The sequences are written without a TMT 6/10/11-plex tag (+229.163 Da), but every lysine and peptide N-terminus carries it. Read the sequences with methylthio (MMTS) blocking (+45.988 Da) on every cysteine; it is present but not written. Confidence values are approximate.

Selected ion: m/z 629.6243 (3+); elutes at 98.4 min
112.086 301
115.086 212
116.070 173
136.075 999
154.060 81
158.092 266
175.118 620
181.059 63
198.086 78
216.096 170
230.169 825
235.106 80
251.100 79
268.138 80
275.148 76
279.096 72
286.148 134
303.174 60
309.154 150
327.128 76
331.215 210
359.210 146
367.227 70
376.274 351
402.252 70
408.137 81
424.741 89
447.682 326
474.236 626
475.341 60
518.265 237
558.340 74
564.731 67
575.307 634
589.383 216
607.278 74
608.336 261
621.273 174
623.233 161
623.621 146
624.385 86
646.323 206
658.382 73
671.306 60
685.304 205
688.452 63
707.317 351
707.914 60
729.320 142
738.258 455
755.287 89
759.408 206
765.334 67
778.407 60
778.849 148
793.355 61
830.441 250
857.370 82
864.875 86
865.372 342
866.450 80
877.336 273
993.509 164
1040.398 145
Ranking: {"EDCDRYALQSQQR": "near certain"}
Modifications: only the fixed ones; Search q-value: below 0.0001; Precursor neutral mass: 1885.851 Da; Order taken from the database: S10-Q11
Fragment annotation: 175.118 is y1, 303.174 is y2, 518.265 is y4, 646.323 is y5, 759.408 is y6, 830.441 is y7, 993.509 is y8, 575.307 is y9^2+, 707.317 is y11^2+, 359.210 is b1, 474.236 is b2, 623.233 is b3, 738.258 is b4, 447.682 is b5^2+, 564.731 is b7^2+, 621.273 is b8^2+, 685.304 is b9^2+, 158.092 is y1-NH3, 286.148 is y2-NH3, 877.336 is b5-NH3, 1040.398 is b6-NH3, 331.215 is a1, 623.621 is parent-H2O^3+, 198.086 is internal QS-H2O, 216.096 is internal QS, 235.106 is internal YA, 112.086 is imm(R-NH3), 136.075 is imm(Y), 230.169 is whole tag

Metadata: Species in the dataset: Mus musculus and Rattus norvegicus. Cleavage enzyme: trypsin. Acquisition instrument: Q Exactive HF.